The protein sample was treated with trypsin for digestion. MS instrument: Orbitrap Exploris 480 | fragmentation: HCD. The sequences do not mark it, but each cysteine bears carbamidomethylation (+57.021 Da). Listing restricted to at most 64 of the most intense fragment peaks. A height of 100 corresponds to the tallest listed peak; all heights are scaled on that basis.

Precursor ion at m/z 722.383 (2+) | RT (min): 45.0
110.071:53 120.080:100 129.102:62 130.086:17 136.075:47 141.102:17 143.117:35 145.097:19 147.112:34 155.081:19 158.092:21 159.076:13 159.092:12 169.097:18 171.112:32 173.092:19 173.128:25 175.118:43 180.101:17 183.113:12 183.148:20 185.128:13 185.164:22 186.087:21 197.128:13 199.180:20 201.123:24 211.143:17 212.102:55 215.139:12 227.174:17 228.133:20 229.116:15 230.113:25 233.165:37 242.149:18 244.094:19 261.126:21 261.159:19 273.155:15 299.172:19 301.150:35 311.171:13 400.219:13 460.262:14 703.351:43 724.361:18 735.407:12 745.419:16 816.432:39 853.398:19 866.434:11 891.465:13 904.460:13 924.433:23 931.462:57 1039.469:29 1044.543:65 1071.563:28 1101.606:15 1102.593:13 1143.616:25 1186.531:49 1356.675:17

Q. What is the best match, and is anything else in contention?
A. ATGAVLDIGADWVR, firm

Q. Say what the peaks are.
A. 145.10 (a2); 155.08 (b2-H2O); 158.09 (y1-NH3); 159.09 (Imm-W); 173.09 (b2); 175.12 (y1); 212.10 (b3-H2O); 228.13 (int. GAV); 230.11 (b3); 242.15 (int. IGA); 244.09 (int. GAD); 273.16 (a4); 301.15 (b4); 400.22 (b5); 460.26 (y3); 703.35 (y6); 816.43 (y7); 931.46 (y8); 1044.54 (y9); 1143.62 (y10)

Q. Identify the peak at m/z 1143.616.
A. mz=1143.616; ion=y10; description=the last 10 residues (VLDIGADWVR), charge 1+